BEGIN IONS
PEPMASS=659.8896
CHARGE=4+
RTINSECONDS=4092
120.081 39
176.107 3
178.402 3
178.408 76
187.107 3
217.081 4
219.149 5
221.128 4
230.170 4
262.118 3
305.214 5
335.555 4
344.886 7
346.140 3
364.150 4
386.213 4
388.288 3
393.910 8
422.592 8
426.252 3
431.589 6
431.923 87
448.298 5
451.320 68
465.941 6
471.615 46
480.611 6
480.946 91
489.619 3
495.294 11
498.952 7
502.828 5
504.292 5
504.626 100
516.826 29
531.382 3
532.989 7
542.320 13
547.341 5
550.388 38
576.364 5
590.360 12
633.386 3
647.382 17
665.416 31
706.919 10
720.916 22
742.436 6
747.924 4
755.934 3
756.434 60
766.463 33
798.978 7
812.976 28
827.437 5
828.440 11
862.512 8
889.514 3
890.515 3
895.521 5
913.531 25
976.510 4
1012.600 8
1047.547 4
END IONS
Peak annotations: 451.320 y1+ | 550.388 y2+ | 665.416 y3+ | 766.463 y4+ | 913.531 y5+ | 1012.600 y6+ | 448.298 b3++ | 516.826 b4++ | 344.886 b4+++ | 590.360 b5++ | 393.910 b5+++ | 647.382 b6++ | 431.923 b6+++ | 720.916 b7++ | 480.946 b7+++ | 756.434 b8++ | 504.626 b8+++ | 812.976 b9++ | 542.320 b9+++ | 862.512 b10++ | 895.521 y5-H2O+ | 747.924 b8-NH3++ | 217.081 int(TD) | 262.118 int(FN) | 346.140 int(FTD-H2O) | 364.150 int(FTD) | 120.081 immonium F | 305.214 cleaved tag
Best candidate: [+304.2071]-K[+304.2071]GTHFNFAIVFTDVK[+304.2071]
Conf.: almost certain
Modified residues: a TMTpro tag on the N-terminus, a TMTpro tag on K1 and a TMTpro tag on K15
Error: -0.6 ppm
Explained intensity: 72%
Backbone bonds with an ion: 12 of 14

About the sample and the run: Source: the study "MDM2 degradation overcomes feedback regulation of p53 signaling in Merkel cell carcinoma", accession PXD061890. In terms of species, the sample is from Homo sapiens. Proteolysis was carried out with trypsin. MS2 spectra: HCD, acquired on Orbitrap Fusion Lumos.